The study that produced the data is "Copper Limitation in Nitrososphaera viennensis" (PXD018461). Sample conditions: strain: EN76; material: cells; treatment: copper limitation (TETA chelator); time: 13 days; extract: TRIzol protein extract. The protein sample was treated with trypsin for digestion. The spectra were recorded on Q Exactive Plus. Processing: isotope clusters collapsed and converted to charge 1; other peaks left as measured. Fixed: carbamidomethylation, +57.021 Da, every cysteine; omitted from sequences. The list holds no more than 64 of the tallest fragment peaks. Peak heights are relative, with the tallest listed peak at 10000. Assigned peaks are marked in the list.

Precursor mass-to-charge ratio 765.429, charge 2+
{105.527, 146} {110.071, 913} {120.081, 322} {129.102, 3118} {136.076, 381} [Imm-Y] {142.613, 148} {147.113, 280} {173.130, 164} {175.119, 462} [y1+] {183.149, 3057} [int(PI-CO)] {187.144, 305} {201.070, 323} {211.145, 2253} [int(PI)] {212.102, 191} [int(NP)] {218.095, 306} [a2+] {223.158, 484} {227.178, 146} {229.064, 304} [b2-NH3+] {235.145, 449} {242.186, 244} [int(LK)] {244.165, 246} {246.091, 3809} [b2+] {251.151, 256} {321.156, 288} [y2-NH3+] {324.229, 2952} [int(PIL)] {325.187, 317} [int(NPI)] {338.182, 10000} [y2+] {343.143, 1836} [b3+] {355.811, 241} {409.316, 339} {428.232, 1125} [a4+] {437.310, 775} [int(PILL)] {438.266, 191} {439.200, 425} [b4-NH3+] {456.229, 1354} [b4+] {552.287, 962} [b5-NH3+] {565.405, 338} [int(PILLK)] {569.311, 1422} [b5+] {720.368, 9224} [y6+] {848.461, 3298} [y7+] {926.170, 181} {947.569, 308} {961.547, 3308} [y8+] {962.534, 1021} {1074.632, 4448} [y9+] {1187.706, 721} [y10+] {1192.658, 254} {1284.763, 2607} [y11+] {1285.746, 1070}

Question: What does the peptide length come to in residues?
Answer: Length: 13 residues.

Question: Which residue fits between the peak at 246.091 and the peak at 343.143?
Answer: That is a gap of 97.052, so it matches proline (P) (residue mass 97.053).

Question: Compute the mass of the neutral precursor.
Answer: 1528.843 Da, which is the difference m/z − 1.00728 multiplied by 2.

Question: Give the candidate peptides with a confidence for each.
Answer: MNPILLKPLGDYR
Est. probability: 99%

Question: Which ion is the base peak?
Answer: m/z 338.182 represents y2+, namely the last 2 residues (YR), charge 1+.

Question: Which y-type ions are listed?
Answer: y1, y2, y6, y7, y8, y9, y10 and y11.

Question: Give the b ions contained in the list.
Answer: b2, b3, b4 and b5.